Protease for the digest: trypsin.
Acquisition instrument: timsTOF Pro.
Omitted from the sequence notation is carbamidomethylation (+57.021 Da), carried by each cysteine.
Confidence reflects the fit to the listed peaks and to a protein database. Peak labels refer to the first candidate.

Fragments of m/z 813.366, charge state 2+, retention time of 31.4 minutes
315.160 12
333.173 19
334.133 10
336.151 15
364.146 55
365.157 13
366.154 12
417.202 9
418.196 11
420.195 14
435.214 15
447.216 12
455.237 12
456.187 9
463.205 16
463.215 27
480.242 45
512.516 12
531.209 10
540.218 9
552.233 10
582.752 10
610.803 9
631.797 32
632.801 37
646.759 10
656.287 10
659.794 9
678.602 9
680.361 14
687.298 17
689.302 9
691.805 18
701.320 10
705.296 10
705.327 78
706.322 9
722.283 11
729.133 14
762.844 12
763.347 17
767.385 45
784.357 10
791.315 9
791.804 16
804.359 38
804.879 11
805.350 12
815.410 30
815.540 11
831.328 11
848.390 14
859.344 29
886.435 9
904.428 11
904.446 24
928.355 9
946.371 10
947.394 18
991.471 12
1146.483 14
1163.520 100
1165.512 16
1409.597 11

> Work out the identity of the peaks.
y3 +DAK (333.173); y4 +F (480.242); y6 +SI (680.361); y7 +S (767.385); y8 +H (904.446); y9 +S (991.471); y11 +GD (1163.520); y12++ +V (631.797); y13++ +F (705.327); y14++ +D (762.844); b3 +TDF (364.146); b4 +V (463.215); b7 +GDS (722.283); b8 +H (859.344); b9 +S (946.371); b11 +SI (1146.483); y3-H2O (315.160); y8-H2O (886.435); a3 (336.151); prec-H2O++ (804.359); int FDA (334.133); int IFDA (447.216); y14++ isotope (763.347)

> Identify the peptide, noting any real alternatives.
1. TDFVGDSHSSIFDAK (very strong, 99%)

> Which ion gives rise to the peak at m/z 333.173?
The ion at m/z 333.173 is y3, corresponding to the last 3 residues (DAK), charge 1+.

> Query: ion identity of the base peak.
What appears at m/z 1163.520 is y11, namely the last 11 residues (GDSHSSIFDAK), charge 1+.

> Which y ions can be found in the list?
y3, y4, y6, y7, y8, y9, y11, y12, y13 and y14.